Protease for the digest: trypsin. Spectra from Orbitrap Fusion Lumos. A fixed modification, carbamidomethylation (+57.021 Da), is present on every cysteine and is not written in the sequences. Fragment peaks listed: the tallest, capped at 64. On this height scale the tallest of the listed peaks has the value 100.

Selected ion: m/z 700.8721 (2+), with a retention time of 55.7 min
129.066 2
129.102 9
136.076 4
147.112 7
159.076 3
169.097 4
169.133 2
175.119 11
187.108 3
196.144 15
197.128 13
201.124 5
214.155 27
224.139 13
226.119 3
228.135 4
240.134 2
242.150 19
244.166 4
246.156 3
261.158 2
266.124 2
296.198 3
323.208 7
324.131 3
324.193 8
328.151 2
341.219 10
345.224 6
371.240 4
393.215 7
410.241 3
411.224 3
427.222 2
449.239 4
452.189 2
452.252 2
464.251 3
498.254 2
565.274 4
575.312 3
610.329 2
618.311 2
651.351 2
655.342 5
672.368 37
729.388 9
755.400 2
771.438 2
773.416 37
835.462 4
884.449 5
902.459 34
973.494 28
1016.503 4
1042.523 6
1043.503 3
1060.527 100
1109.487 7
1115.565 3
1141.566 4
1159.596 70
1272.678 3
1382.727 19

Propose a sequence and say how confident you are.
QLVSAETPTEVAR (high)

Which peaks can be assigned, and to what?
| m/z | ion |
|---|---|
| 175.12 | y(1)+ |
| 246.16 | y(2)+ |
| 345.22 | y(3)+ |
| 575.31 | y(5)+ |
| 672.37 | y(6)+ |
| 773.42 | y(7)+ |
| 902.46 | y(8)+ |
| 973.49 | y(9)+ |
| 1060.53 | y(10)+ |
| 1159.60 | y(11)+ |
| 1272.68 | y(12)+ |
| 242.15 | b(2)+ |
| 341.22 | b(3)+ |
| 655.34 | y(6)-NH3+ |
| 755.40 | y(7)-H2O+ |
| 884.45 | y(8)-H2O+ |
| 1042.52 | y(10)-H2O+ |
| 1043.50 | y(10)-NH3+ |
| 224.14 | b(2)-H2O+ |
| 323.21 | b(3)-H2O+ |
| 324.19 | b(3)-NH3+ |
| 410.24 | b(4)-H2O+ |
| 411.22 | b(4)-NH3+ |
| 214.16 | a(2)+ |
| 159.08 | SA internal |
| 169.10 | VS-H2O internal |
| 187.11 | VS internal |
| 328.15 | ETP internal |
| 427.22 | PTEV internal |
| 498.25 | PTEVA internal |
Probably co-isolated: EGHQIALAQSFAK (2+), giving y(1)+ 147.11, b(3)+ 324.13, b(4)+ 452.19, y(4)+ 452.25, b(5)+ 565.27, y(6)+ 651.35, y(8)+ 835.46